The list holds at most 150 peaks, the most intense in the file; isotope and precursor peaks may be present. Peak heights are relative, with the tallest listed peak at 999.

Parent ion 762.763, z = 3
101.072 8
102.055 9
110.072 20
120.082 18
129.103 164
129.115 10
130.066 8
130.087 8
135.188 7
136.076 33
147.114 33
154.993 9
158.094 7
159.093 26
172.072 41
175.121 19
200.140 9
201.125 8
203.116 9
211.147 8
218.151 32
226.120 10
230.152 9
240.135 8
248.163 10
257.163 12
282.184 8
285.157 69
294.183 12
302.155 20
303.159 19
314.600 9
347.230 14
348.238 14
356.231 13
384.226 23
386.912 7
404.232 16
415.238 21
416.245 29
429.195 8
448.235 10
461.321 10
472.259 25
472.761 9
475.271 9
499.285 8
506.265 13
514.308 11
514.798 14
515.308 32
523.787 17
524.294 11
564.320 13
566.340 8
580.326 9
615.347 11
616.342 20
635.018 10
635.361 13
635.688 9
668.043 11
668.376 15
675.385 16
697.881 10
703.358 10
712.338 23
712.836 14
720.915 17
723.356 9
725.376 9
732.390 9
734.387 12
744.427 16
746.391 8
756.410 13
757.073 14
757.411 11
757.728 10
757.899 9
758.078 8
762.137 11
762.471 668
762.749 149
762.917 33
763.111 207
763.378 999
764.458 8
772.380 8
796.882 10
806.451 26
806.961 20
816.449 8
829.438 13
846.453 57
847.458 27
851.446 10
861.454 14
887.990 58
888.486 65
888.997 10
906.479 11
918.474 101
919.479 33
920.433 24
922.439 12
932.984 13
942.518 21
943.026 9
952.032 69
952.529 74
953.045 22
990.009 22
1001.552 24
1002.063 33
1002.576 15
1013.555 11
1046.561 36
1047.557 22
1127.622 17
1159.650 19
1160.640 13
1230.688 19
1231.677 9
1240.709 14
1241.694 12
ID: GNIVKYGNPLALKGSEVAAWAK
Confidence in the match: 0.99
Matched intensity: 31% | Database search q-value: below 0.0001 | Source protein: Cysteine-rich domain protein (DEACI_1099, A0A8S0XAX6) | Protein's organism: Acididesulfobacillus acetoxydans | Neutral mass: 2285.267 Da | Stretches of unproven order: G1-N2, G7-N8, S15-A18
Ion assignments:
- immonium E, 102.055
- y1-H2O, 129.103
- y1-NH3, 130.087
- immonium Y, 136.076
- y1, 147.114
- immonium W, 159.093
- b2, 172.072
- y2-H2O, 200.140
- y2-NH3, 201.125
- internal-PL, 211.147
- y2, 218.151
- a3, 257.163
- internal-PLA, 282.184
- b3, 285.157
- a4, 356.231
- b4, 384.226
- y3, 404.232
- b9++, 472.259
- b9++ isotope, 472.761
- y4, 475.271
- y10++, 523.787
- y10++ isotope, 524.294
- b11++, 564.320
- y11++, 580.326
- y19+++, 668.043
- y19+++ isotope, 668.376
- b6, 675.385
- y14++, 720.915
- y7-H2O, 756.410
- y7-H2O isotope, 757.411
- y16++, 806.451
- b8-NH3, 829.438
- b8, 846.453
- b8 isotope, 847.458
- y8, 861.454
- y17++, 887.990
- y17++ isotope, 888.486
- y9, 918.474
- y9 isotope, 919.479
- y18++, 952.032
- y18++ isotope, 952.529
- y19++, 1001.552
- y10, 1046.561
- y10 isotope, 1047.557
- b11, 1127.622
- y11, 1159.650
- y12, 1230.688
- b12, 1240.709

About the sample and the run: Species: Acididesulfobacillus acetoxydans. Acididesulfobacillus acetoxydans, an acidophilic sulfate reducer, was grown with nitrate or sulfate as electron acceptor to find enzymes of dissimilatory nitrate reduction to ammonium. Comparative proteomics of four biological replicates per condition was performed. Protease used: trypsin. Measured on Orbitrap Exploris 480 (HCD).